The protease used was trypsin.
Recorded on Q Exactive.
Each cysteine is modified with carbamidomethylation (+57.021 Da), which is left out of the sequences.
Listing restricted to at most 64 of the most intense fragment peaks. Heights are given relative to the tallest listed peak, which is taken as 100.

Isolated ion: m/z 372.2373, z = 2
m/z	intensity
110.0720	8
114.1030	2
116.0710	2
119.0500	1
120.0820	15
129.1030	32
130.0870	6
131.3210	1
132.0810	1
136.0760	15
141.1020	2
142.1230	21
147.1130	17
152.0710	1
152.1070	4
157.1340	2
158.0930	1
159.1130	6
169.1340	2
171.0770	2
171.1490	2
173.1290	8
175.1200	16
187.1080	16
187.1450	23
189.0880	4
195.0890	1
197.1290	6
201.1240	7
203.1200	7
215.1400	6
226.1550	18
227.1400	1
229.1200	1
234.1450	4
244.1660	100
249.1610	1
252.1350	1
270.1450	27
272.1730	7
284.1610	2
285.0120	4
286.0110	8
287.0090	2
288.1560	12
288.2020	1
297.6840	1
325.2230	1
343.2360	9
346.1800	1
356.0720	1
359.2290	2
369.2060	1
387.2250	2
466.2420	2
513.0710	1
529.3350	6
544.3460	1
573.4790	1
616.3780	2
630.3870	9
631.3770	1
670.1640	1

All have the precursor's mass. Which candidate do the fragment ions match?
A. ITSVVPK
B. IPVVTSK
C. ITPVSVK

Best fit: A

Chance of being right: 98%
Peak assignments: 147.1130: y1 +K, 244.1660: y2 +P, 343.2360: y3 +V, 529.3350: y5 +SV, 630.3870: y6 +T, 215.1400: b2 +IT, 129.1030: y1-H2O, 130.0870: y1-NH3, 226.1550: y2-H2O, 227.1400: y2-NH3, 325.2230: y3-H2O, 197.1290: b2-H2O, 284.1610: b3-H2O, 187.1450: a2, 270.1450: internal TSV-H2O, 288.1560: internal TSV, 387.2250: internal TSVV